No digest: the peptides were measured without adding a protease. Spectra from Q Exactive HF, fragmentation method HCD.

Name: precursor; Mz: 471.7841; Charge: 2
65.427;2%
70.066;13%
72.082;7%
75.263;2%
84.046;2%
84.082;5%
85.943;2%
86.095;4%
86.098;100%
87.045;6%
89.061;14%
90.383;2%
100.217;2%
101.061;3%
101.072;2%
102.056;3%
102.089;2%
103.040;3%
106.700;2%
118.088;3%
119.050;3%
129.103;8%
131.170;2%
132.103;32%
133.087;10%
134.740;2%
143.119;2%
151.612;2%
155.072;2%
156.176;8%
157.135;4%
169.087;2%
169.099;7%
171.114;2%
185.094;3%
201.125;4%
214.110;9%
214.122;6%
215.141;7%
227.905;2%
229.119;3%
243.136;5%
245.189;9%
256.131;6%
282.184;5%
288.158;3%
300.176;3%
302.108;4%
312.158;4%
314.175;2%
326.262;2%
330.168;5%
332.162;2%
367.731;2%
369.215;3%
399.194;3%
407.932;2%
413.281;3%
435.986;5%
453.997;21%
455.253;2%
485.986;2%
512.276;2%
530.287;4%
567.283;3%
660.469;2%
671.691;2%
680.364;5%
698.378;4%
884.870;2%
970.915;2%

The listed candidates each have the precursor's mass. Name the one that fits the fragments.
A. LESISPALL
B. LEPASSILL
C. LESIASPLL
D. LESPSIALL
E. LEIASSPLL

(A)
Looking at matched b and y ions, we get 7 for A, 4 for B, 5 for C, 5 for D and 4 for E.

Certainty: 99%
Peak labels: immonium P 70.066, immonium E-18 84.046, immonium L/I 86.098, immonium E 102.056, y1 132.103, internal-PA 169.099, internal-SP 185.094, internal-SI 201.125, a2 215.141, b2 243.136, y2 245.189, internal-SPA 256.131, internal-PAL 282.184, internal-SIS 288.158, b3-18 312.158, b3 330.168, internal-ISPA 369.215, y4 413.281, b5-18 512.276, b5 530.287, b7-18 680.364, b7 698.378